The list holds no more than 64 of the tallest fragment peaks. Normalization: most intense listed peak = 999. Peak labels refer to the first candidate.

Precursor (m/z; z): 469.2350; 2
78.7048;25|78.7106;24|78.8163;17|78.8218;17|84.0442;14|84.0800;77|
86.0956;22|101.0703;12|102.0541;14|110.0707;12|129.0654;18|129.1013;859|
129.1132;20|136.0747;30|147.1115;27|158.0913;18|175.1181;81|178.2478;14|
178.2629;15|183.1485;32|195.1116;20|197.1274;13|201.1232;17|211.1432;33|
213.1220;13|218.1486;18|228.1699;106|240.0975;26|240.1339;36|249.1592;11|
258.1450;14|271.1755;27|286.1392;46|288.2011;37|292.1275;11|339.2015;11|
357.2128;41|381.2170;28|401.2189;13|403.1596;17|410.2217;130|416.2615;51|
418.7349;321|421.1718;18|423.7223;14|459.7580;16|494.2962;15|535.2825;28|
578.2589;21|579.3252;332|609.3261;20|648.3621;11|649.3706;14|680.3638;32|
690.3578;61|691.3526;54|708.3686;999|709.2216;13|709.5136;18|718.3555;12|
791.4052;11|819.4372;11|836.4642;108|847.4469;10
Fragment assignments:
* 147.1115 = y1
* 218.1486 = y2
* 381.2170 = y3
* 494.2962 = y4
* 609.3261 = y5
* 680.3638 = y6
* 129.1013 = y1-H2O
* 201.1232 = y2-NH3
* 791.4052 = y7-NH3
* 240.0975 = b2-H2O
* 102.0541 = a1
* 84.0442 = imm E-H2O
* 84.0800 = imm K-NH3
* 86.0956 = imm L/I
* 101.0703 = imm Q
* 136.0747 = imm Y
Candidates:
* EQADIYAK	0.90
Modified residues: none | Intensity explained: 29% | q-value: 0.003 | Precursor neutral mass: 936.455 Da | Residues whose order the peaks leave open: E1-Q2

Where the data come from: The sample: organism: Saccharomyces cerevisiae. The protease here was trypsin. The experiment used HCD for fragmentation.